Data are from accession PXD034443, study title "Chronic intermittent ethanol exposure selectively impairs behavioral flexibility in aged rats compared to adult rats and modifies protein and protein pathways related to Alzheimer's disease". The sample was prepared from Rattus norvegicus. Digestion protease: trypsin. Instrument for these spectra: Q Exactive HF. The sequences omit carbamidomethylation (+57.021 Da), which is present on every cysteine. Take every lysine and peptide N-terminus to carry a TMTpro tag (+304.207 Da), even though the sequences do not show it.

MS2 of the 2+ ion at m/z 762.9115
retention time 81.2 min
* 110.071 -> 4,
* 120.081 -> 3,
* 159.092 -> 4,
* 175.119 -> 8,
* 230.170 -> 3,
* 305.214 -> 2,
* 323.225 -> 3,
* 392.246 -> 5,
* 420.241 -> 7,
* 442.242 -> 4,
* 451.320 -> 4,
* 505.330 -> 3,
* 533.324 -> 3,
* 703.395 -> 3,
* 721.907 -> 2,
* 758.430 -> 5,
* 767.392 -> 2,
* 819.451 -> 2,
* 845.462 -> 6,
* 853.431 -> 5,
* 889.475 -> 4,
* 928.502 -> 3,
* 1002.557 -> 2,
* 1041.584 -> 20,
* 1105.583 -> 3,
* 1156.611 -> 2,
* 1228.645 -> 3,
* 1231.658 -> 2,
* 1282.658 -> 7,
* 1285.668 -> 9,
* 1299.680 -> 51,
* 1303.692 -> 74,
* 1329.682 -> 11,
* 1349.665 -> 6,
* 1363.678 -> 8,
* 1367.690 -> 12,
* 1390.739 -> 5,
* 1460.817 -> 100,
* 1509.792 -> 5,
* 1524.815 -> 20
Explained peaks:
159.092,imm W
175.119,y1+
305.214,intact tag
392.246,a1+
420.241,b1+
442.242,y4-NH3+
505.330,a2+
533.324,b2+
703.395,b4-CH4SO+
758.430,y6+
767.392,b4+
845.462,y7+
889.475,b5-CH4SO+
928.502,y8-CH4SO+
1002.557,b6-CH4SO+
1041.584,y9-CH4SO+
1105.583,y9+
1524.815,precursor+
ID: DLM[Oxidation]SWINGIR 90%
Modified residues: oxidation on M3
Precursor mass error: -0.4 ppm
Backbone bonds with an ion: 5 of 9
Neutral mass: 1523.808 Da
Order not fixed by the main ion series: W5-I9